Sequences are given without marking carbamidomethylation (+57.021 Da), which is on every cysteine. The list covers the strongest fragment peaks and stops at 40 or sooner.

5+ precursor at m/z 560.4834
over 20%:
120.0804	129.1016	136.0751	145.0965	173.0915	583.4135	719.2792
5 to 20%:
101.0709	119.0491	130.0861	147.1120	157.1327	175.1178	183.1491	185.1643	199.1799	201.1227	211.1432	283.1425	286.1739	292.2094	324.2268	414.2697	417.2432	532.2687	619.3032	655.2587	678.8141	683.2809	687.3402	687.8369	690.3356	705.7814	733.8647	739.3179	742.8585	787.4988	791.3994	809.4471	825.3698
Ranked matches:
- TAILNQHENYLQADQAYGFPLLIK with a potassium ion in place of a proton (+37.956 Da) (unlocalised) | 40%
- another sequence or form | 60%
Precursor neutral mass: 2797.381 Da
What each peak is: 101.07 -> immonium Q | 120.08 -> immonium F | 129.10 -> y1-H2O | 130.09 -> y1-NH3 | 136.08 -> immonium Y | 145.10 -> a2 | 147.11 -> y1 | 173.09 -> b2 | 183.15 -> internal PL-CO | 211.14 -> internal PL | 286.17 -> b3 | 292.21 -> y5 2+ | 324.23 -> internal PLL | 583.41 -> y5 | 687.34 -> y12 2+ | 687.84 -> y12 2+ iso1 | 742.86 -> y13-NH3 2+ | 787.50 -> y7 | 825.37 -> b14 2+

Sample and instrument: Peptides were generated by digestion with trypsin. MS2 spectra: HCD, acquired on Q Exactive.